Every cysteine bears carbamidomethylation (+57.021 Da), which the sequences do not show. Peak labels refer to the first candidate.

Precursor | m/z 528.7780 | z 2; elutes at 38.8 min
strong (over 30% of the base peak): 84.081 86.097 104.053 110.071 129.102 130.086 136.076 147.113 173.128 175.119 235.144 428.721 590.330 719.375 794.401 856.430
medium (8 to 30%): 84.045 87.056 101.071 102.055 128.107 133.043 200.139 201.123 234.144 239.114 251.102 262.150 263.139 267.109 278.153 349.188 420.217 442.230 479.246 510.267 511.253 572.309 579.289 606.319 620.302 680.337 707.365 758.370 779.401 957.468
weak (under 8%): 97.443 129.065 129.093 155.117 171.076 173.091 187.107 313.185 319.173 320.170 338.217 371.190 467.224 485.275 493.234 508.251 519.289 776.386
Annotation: 147.113 is y1 +K | 278.153 is y2 +M | 349.188 is y3 +A | 590.330 is y5 +LQ | 719.375 is y6 +E | 856.430 is y7 +H | 428.721 is y7²⁺ | 957.468 is y8 +T | 479.246 is y8²⁺ | 201.123 is b2 +VT | 467.224 is b4 +HE | 779.401 is b7 +LQA | 129.102 is y1-H2O | 130.086 is y1-NH3 | 320.170 is b3-H2O | 173.128 is a2 | 239.114 is internal TH | 267.109 is internal HE | 313.185 is internal LQA | 371.190 is internal ELQ | 442.230 is internal ELQA | 508.251 is internal HELQ | 84.045 is imm(E-H2O) | 84.081 is imm(K-NH3) | 86.097 is imm(L/I) | 101.071 is imm(Q) | 102.055 is imm(E) | 104.053 is imm(M) | 110.071 is imm(H)
Peptide candidates:
#1 VTHELQAMK 0.99
Calculated mass: 1055.5434 Da; Precursor error: -1.8 ppm; Matched intensity: 59%; Cleavages seen: 7 of 8; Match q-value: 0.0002; From protein: 26S proteasome regulatory subunit 6A (Psmc3, O88685); Location: 65-73; Taxon: Mus musculus; Precursor neutral mass: 1055.541 Da

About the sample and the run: The sample derives from Mus musculus. Conditions of this sample: material: whole brain lysate immunoprecipitate; treatment: anti-Gαo IP, GTPγS; dose: 100 µM nucleotide; extract: gel plug in-gel tryptic digest. The peptides come from proteins digested with trypsin. The spectra come from Q Exactive Plus, and fragmentation was by HCD.